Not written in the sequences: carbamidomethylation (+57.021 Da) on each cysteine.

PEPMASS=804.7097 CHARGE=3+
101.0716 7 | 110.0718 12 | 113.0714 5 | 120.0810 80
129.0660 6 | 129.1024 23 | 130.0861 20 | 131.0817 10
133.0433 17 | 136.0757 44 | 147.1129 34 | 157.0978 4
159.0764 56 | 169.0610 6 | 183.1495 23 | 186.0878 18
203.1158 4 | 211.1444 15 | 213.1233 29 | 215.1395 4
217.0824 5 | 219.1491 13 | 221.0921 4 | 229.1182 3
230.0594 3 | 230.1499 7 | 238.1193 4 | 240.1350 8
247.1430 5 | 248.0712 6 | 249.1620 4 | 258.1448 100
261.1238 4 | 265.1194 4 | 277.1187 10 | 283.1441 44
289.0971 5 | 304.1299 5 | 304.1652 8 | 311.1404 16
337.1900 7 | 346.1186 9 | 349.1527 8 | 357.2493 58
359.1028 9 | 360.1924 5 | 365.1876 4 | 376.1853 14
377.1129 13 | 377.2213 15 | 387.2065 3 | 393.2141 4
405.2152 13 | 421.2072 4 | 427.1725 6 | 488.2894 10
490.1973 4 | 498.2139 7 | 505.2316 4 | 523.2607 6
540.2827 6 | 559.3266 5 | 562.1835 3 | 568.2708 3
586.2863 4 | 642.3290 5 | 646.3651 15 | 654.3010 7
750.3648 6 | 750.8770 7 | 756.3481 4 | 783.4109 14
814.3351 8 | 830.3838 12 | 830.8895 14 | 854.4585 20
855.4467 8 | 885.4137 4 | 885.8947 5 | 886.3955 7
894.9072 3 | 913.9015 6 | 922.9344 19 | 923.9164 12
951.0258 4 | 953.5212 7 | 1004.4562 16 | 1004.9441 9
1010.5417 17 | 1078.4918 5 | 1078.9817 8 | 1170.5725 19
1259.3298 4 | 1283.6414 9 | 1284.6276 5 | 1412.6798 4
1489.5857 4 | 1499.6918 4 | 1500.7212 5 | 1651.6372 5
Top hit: TGVFYGQCSELCGVAHSAMPIK (99%)
PTMs: only the fixed ones; Elemental formula: C104H162N28O32S3; Share of listed intensity explained: 77%; Bond coverage: 17 of 21; Protein match: Cytochrome c oxidase polypeptide II (DASC09_054680, A0AAV5QWC0); Residues: 55-76; Order not fixed by the main ion series: T1-G2, G6-Q7, S9-E10, P20-I21
Assignments:
| m/z | ion |
|---|---|
| 147.1129 | y1 |
| 357.2493 | y3 |
| 488.2894 | y4 |
| 559.3266 | y5 |
| 646.3651 | y6 |
| 783.4109 | y7 |
| 854.4585 | y8 |
| 953.5212 | y9 |
| 1010.5417 | y10 |
| 1170.5725 | y11 |
| 1283.6414 | y12 |
| 642.3290 | y12^2 |
| 750.3648 | y14^2 |
| 830.3838 | y15^2 |
| 922.9344 | y17^2 |
| 1004.4562 | y18^2 |
| 159.0764 | b2 |
| 258.1448 | b3 |
| 405.2152 | b4 |
| 568.2708 | b5 |
| 129.1024 | y1-18 |
| 130.0861 | y1-17 |
| 885.4137 | y16-18^2 |
| 885.8947 | y16-17^2 |
| 240.1350 | b3-18 |
| 387.2065 | b4-18 |
| 131.0817 | a2 |
| 230.1499 | a3 |
| 540.2827 | a5 |
| 157.0978 | int. GV |
| 183.1495 | int. PI-28 |
| 186.0878 | int. GQ |
| 211.1444 | int. PI |
| 217.0824 | int. SE |
| 219.1491 | int. VF-28 |
| 221.0921 | int. YG |
| 230.0594 | int. CS-18 |
| 247.1430 | int. VF |
| 248.0712 | int. CS |
| 283.1441 | int. FY-28 |
| 289.0971 | int. QC |
| 304.1652 | int. GVF |
| 311.1404 | int. FY |
| 346.1186 | int. GQC |
| 349.1527 | int. YGQ |
| 359.1028 | int. CSE-18 |
| 377.1129 | int. CSE |
| 427.1725 | int. HSAM |
| 490.1973 | int. CSEL |
| 101.0716 | Q immonium |
| 110.0718 | H immonium |
| 120.0810 | F immonium |
| 133.0433 | C(cam) immonium |
| 136.0757 | Y immonium |
| 830.8895 | y15^2 iso1 |
| 886.3955 | y16-17^2 iso1 |

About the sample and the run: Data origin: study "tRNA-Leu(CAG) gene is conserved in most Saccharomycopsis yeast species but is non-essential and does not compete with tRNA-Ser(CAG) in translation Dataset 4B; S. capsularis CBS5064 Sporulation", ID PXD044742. Sampled organism(s): Saccharomycopsis capsularis. Experimental condition: strain: CBS 5064; material: cells; treatment: sporulation conditions; medium: YM agar; time: 24 days at 25 °C. Digested with trypsin. Instrument = Q Exactive; fragmentation = HCD.